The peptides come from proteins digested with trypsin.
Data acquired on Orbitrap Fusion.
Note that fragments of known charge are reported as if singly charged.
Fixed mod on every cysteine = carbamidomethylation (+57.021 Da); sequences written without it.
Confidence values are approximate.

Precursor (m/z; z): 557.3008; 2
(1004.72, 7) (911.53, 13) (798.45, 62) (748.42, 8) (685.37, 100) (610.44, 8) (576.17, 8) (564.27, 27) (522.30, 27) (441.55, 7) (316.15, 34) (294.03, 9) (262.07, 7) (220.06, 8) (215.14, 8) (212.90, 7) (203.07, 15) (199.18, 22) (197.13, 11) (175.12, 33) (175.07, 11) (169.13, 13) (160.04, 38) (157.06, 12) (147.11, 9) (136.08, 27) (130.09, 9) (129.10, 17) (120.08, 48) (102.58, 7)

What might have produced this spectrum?
SDILYYLAR (almost certain, 99%)

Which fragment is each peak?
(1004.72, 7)[n/a] (911.53, 13)[y7] (798.45, 62)[y6] (748.42, 8)[n/a] (685.37, 100)[y5] (610.44, 8)[n/a] (576.17, 8)[n/a] (564.27, 27)[n/a] (522.30, 27)[y4] (441.55, 7)[n/a] (316.15, 34)[b3] (294.03, 9)[n/a] (262.07, 7)[n/a] (220.06, 8)[n/a] (215.14, 8)[n/a] (212.90, 7)[n/a] (203.07, 15)[b2] (199.18, 22)[n/a] (197.13, 11)[n/a] (175.12, 33)[y1] (175.07, 11)[a2] (169.13, 13)[n/a] (160.04, 38)[n/a] (157.06, 12)[n/a] (147.11, 9)[n/a] (136.08, 27)[immonium Y] (130.09, 9)[n/a] (129.10, 17)[n/a] (120.08, 48)[n/a] (102.58, 7)[n/a]

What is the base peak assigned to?
m/z: 685.37 | Ion: y5 | Description: the last 5 residues (YYLAR), charge 1+

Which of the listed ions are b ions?
b2 and b3.

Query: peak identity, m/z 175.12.
m/z 175.12 is labelled y1, which refers to the last residue (R), charge 1+.